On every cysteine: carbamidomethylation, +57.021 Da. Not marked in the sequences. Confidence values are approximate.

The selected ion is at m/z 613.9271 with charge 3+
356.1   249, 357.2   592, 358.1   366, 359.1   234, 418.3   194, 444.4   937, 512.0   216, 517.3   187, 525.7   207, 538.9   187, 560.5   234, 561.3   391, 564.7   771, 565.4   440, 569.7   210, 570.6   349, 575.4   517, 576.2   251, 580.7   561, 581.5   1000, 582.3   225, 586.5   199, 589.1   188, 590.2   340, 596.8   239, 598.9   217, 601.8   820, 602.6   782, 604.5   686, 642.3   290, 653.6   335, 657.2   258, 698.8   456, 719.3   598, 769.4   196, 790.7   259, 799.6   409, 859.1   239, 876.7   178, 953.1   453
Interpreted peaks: 418.3 [y4], 517.3 [y5], 604.5 [y6], 719.3 [y7], 642.3 [y13^2], 698.8 [y14^2], 799.6 [y16^2], 357.2 [b3], 525.7 [b10^2], 561.3 [b11^2], 586.5 [y6-H2O], 569.7 [b12-H3PO4^2], 653.6 [b13-H2O^2], 444.4 [y9^2 or b4], 790.7 [y8 or y16-H2O^2], 581.5 [p-H3PO4^3]
Match: (+42.01)-AENSLS(+79.97)DGGPADSVEAAK, 60% / (+42.01)-AENS(+79.97)LSDGGPADSVEAAK, 40%
The doubt is over which residue is modified.
Protein's organism: Mus musculus | Neutral mass: 1838.759 Da

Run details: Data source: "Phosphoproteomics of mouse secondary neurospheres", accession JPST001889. The origin of the sample is Mus musculus. Experimental condition: material: secondary neurospheres (neural stem cells). Protein digestion was performed with trypsin. The experiment used LTQ Orbitrap as its mass spectrometer. Fragment masses are of low resolution, good to about 0.5 m/z.